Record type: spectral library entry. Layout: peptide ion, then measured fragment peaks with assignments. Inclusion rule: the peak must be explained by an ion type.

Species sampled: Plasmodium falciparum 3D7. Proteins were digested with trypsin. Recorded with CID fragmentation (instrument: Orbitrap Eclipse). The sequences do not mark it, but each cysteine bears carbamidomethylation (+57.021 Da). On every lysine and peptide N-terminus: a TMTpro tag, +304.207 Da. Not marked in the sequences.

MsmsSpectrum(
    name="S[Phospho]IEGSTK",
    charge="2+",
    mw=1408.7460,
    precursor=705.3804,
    mz=[305.214, 451.320, 487.320, 552.368, 616.363, 639.400, 673.386, 678.411, 696.372, 696.422, 714.340, 760.417, 771.361, 807.454, 825.463, 840.383, 861.464, 920.538, 938.548],
    int=[18, 46, 56, 38, 82, 21, 7, 8, 35, 100, 8, 17, 6, 15, 68, 7, 19, 6, 56],
    ann=["whole tag", "y1", "b2-H3PO4", "y2", "b3-H3PO4", "y3", "b4-H3PO4", "y4-H2O", "precursor-H2O 2+", "y4", "b3", "b5-H3PO4", "b4", "y5-H2O", "y5", "b5-H2O", "b6-H3PO4", "y6-H2O", "y6"]
)
Est. probability: 99%

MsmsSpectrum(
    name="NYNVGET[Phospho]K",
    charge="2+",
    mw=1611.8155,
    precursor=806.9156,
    mz=[305.215, 419.258, 451.321, 534.357, 554.327, 582.321, 696.364, 720.422, 767.434, 795.433, 819.489, 852.454, 933.536, 981.499, 1064.536, 1096.599],
    int=[6, 15, 43, 19, 5, 10, 17, 30, 100, 27, 11, 6, 6, 11, 19, 5],
    ann=["whole tag", "b1", "y1", "y2-H3PO4", "a2", "b2", "b3", "y4-H3PO4", "a4", "b4", "y5-H3PO4", "b5", "y6-H3PO4", "b6", "b7-H3PO4", "y7-H3PO4"]
)
Est. probability: 99%